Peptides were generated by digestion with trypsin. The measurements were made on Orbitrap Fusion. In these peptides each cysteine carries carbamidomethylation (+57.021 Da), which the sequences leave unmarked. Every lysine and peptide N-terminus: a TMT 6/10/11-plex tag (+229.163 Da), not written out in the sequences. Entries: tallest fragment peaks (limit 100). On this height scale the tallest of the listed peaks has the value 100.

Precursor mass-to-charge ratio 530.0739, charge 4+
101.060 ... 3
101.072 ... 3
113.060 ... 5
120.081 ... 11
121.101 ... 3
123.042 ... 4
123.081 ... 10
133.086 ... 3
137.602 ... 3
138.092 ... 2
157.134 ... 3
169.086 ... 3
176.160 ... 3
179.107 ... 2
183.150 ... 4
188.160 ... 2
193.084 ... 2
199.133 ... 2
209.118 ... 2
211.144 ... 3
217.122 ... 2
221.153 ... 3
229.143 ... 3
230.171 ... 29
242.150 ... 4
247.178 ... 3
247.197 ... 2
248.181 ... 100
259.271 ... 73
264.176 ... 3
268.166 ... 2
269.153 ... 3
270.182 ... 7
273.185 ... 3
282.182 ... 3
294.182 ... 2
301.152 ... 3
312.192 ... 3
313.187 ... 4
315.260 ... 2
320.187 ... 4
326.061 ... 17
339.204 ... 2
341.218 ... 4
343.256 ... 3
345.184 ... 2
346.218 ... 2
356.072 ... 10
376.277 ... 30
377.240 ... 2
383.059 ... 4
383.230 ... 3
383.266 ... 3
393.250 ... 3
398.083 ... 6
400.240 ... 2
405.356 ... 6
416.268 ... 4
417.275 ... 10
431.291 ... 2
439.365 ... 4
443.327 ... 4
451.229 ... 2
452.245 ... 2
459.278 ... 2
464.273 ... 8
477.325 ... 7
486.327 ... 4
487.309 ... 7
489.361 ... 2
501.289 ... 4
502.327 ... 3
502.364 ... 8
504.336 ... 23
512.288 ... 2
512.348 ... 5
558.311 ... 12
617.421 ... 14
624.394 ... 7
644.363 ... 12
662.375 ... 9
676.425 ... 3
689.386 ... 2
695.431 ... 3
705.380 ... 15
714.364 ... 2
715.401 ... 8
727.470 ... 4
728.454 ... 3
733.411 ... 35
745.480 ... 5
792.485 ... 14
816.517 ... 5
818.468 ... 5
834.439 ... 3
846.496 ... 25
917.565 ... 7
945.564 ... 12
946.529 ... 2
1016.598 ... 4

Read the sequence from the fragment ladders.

From precursor m/z 530.0739 and charge 4+, the neutral mass comes to 2116.266 Da.

y fragments, read from the C-terminus, starting with one water and one proton (19.018):
y1 376.277: +357.259 = K(+229.16)
y2 504.336: +128.059 = Q
y3 617.421: +113.085 = L/I
y4 745.480: +128.059 = Q
y5 816.517: +71.037 = A
y6 917.565: +101.048 = T
Remainder from the last y ion to MH+: 1199.71 = a gap, not read here

Here is the b series, read from the N-terminus and starting from a proton (1.007):
b1 377.240: +376.233 = F with the terminal +229.16
b2 464.273: +87.033 = S
b4 662.375: +198.102 = tentatively P + T, order unknown
b5 733.411: +71.036 = A
b6 846.496: +113.085 = L/I
b7 945.564: +99.068 = V
b8 1016.598: +71.034 = A

From b 1016.598, y 917.565 and the neutral mass: 184.12 = tentatively A + L/I, order unknown

Combined: FS<gap 198.102>ALVA<gap 184.12>TAQLQK. These steps give only the mass of each gap. L stands for leucine or isoleucine, which have the same mass.

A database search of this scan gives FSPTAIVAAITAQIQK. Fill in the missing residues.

198.102: PT, 198.100 by calculation
184.12: AI, 184.121 by calculation
The peptide's calculated mass is 2116.266 Da.

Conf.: secure, 99%
What each peak is:
- 101.072: Q immonium
- 120.081: F immonium
- 230.171: whole tag
- 242.150: int VAA
- 301.152: int TAQ
- 313.187: int AQI
- 376.277: y1
- 377.240: b1
- 383.230: int PTAI
- 464.273: b2
- 486.327: y2-H2O
- 487.309: y2-NH3
- 504.336: y2
- 617.421: y3
- 644.363: b4-H2O
- 662.375: b4
- 715.401: b5-H2O
- 727.470: y4-H2O
- 733.411: b5
- 745.480: y4
- 816.517: y5
- 846.496: b6
- 917.565: y6
- 945.564: b7
- 1016.598: b8